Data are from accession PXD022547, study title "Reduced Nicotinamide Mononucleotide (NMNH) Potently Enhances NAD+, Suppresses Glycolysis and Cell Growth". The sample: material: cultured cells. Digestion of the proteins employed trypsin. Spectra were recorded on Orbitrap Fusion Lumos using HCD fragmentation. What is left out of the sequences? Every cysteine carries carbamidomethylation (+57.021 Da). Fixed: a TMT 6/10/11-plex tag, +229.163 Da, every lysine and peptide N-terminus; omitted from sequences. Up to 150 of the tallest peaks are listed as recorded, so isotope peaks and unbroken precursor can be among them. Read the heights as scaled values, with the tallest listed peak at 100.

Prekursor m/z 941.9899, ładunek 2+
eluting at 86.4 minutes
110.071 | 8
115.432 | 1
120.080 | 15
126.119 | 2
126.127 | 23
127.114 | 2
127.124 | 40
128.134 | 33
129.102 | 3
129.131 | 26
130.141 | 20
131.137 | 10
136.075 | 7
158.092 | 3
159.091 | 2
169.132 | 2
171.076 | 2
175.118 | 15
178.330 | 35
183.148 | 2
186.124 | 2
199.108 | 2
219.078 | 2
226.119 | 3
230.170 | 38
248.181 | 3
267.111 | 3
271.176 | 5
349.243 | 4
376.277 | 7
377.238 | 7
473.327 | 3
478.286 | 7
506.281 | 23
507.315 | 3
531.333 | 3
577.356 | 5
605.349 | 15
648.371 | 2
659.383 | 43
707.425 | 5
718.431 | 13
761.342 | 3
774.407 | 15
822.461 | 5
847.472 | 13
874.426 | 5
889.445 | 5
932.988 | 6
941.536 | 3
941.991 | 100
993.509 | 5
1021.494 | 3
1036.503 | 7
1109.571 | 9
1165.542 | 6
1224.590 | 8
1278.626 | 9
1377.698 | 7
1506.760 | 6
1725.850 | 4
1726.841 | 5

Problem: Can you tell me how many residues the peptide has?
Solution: The peptide is 15 residues long.

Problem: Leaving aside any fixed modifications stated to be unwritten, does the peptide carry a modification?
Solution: No modifications to list.

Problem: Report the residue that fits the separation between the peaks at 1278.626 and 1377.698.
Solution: It works out to 99.072, which fits valine (V) (residue mass 99.068).

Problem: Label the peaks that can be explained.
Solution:
175.12	y1
659.38	y7
774.41	y8
889.45	y9
1036.50	y10
1165.54	y11
1278.63	y12
1377.70	y13
1506.76	y14
377.24	b1
506.28	b2
605.35	b3
718.43	b4
847.47	b5
1109.57	b7
1224.59	b8
158.09	y1-NH3
271.18	y2-NH3
349.24	a1
478.29	a2
577.36	a3
932.99	precursor-H2O 2+
941.99	precursor 2+
120.08	imm F
230.17	whole tag
126.12	reporter
126.13	reporter
127.12	reporter
128.13	reporter
129.13	reporter
130.14	reporter
131.14	reporter

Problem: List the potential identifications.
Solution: FEVIEFDDGAGSVLR
Certainty: 0.99

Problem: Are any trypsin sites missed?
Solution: Count: 0.

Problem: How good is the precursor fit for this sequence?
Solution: We calculate m/z 941.9910, so the error is -1.2 ppm.